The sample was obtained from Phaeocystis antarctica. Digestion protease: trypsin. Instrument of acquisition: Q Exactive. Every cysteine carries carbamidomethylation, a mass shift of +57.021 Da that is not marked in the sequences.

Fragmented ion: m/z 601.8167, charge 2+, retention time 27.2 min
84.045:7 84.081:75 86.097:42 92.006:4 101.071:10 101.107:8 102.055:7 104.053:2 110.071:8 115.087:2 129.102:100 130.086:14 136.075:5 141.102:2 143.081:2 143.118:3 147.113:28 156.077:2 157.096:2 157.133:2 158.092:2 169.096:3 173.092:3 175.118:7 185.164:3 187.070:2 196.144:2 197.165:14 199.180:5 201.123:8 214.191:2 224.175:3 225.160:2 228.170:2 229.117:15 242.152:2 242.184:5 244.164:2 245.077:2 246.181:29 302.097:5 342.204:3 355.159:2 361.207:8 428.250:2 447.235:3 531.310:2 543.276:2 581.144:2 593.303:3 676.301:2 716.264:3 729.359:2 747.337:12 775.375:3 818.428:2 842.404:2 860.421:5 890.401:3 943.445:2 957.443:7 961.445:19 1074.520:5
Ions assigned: 84.045 Imm-E-H2O; 84.081 Imm-K-NH3; 86.097 Imm-L/I; 101.107 a1; 102.055 Imm-E; 129.102 y1-H2O; 130.086 y1-NH3; 147.113 y1; 214.191 a2; 224.175 b2-H2O; 225.160 b2-NH3; 228.170 y2-H2O; 242.184 b2; 246.181 y2; 302.097 ADD internal; 361.207 y3; 428.250 b4; 531.310 y5; 543.276 b5; 593.303 precursor-NH3++; 775.375 y7; 890.401 y8; 943.445 y9-H2O; 957.443 b9; 961.445 y9; 1074.520 y10
Sequences that fit:
- KIADDEGIDVK: 0.99
Modifications: none
Precursor mass error: -0.2 ppm
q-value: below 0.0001
Protein: Mesencephalic astrocyte-derived neurotrophic factor homolog (PANT1444_LOCUS14308, A0A7S0EWZ5)
Protein's organism: Phaeocystis antarctica
Precursor neutral mass: 1201.619 Da
Order taken from the database: G7-I8